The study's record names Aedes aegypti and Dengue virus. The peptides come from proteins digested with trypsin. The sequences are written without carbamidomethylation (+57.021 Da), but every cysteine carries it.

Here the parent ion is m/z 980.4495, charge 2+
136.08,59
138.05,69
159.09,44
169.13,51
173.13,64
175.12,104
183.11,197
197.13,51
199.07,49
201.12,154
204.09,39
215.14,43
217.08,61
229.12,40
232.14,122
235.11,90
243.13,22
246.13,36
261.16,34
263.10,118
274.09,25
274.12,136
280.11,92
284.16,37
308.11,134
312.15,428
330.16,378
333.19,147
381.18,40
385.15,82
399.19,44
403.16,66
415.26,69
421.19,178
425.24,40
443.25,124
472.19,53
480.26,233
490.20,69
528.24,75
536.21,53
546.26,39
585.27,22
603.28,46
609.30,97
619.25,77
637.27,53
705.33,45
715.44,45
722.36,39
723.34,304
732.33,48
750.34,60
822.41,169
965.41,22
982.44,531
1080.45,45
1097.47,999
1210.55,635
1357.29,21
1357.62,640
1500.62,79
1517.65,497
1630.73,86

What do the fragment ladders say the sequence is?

The precursor has m/z 980.4495 and charge 2+, which gives a neutral mass of 1958.884 Da.

Reading the y ions from the C-terminus, with water plus a proton (19.018) as the start:
y1 175.12: +156.10 = R
y2 232.14: +57.02 = G
y3 333.19: +101.05 = T
y4 480.26: +147.07 = F
y5 609.30: +129.04 = E
y6 723.34: +114.04 = N
y7 822.41: +99.07 = V
y8 982.44: +160.03 = C(+57.02)
y9 1097.47: +115.03 = D
y10 1210.55: +113.08 = L/I
y11 1357.62: +147.07 = F
y12 1517.65: +160.03 = C(+57.02)
y13 1630.73: +113.08 = L/I
MH+ - last y ion: 329.16 = an unread stretch

Reading the b ions from the N-terminus, with a proton (1.007) as the start:
b2 201.12: +200.11 = a gap consistent with L/I + S, or T + V
b3 330.16: +129.04 = E
b4 443.25: +113.09 = L/I
b5 603.28: +160.03 = C(+57.02)
b6 750.34: +147.06 = F

So far the sequence reads [gap 200.11]ELCFLDCVNEFTGR, with masses in place of the unread parts. L stands for leucine or isoleucine, which have the same mass.

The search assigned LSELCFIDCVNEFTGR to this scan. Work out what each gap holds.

The gap of 200.11 is LS, calculated 200.116.
Its calculated mass is 1958.887 Da, and the precursor gives 1958.884.

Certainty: almost certain
Peak identities: {"a2": 173.13, "y1": 175.12, "b2-18": 183.11, "int SE-18": 199.07, "b2": 201.12, "int EL-28": 215.14, "int SE": 217.08, "int ID": 229.12, "y2": 232.14, "int EL": 243.13, "int LC-28": 246.13, "int FI": 261.16, "int LC": 274.12, "int CF-28": 280.11, "int CF": 308.11, "b3-18": 312.15, "b3": 330.16, "y3": 333.19, "int ELC-18": 385.15, "int ELC": 403.16, "a4": 415.26, "int LCF": 421.19, "b4-18": 425.24, "b4": 443.25, "y4": 480.26, "int SELC": 490.20, "int CFID": 536.21, "b5-18": 585.27, "b5": 603.28, "y5": 609.30, "y6-18": 705.33, "a6": 722.36, "y6": 723.34, "b6-18": 732.33, "b6": 750.34, "y7": 822.41, "y8-17": 965.41, "y8": 982.44, "y9-17": 1080.45, "y9": 1097.47, "y10": 1210.55, "y11": 1357.62, "y12-17": 1500.62, "y12": 1517.65, "y13": 1630.73}